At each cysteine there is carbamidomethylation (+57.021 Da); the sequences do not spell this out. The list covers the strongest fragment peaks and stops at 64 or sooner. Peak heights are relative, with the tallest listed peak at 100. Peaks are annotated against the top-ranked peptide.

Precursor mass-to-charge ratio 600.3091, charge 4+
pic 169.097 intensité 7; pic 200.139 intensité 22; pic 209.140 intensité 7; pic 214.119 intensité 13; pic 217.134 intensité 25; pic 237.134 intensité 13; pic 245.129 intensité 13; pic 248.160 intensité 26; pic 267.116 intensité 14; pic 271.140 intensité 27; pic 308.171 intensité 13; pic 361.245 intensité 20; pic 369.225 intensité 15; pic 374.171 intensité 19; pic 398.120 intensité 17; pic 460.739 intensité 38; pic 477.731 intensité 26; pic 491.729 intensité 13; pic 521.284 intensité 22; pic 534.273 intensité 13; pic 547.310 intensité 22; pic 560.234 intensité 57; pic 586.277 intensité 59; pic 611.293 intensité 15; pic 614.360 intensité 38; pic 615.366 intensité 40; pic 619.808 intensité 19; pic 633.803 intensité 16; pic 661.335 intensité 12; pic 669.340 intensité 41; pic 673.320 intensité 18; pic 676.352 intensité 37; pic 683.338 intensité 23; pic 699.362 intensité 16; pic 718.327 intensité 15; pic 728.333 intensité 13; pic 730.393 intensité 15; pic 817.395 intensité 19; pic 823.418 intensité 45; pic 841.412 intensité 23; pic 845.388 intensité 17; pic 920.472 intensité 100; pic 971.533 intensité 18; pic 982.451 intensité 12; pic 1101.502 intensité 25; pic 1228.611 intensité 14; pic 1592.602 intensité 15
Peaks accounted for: 248.160 (y2 +TK) | 361.245 (y3 +I) | 547.310 (y5 +AD) | 676.352 (y6 +E) | 823.418 (y7 +F) | 920.472 (y8 +P) | 460.739 (y8^2+) | 214.119 (b2 +VN) | 271.140 (b3 +G) | 521.284 (b5 +IH) | 1228.611 (b12) | 683.338 (b13^2+ +H) | 308.171 (internal GIH) | 374.171 (internal PFE) | 560.234 (internal PFEAD) | 673.320 (internal PFEADI)
Putative peptide: VNGIHVVEHEGGHLPFEADITK
Match confidence: almost certain
Molecular formula: C107H164N30O33
Explained intensity: 45%
Backbone bonds with an ion: 11 of 21
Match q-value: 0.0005
Taxon: Rattus norvegicus
Observed mass: 2397.207 Da
Peptide ends: one end was not made by the enzyme

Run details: The sample under study is from Rattus norvegicus. Recorded for this sample: method: nanoLC-MS/MS, data-dependent acquisition, label-free. Digestion enzyme: trypsin.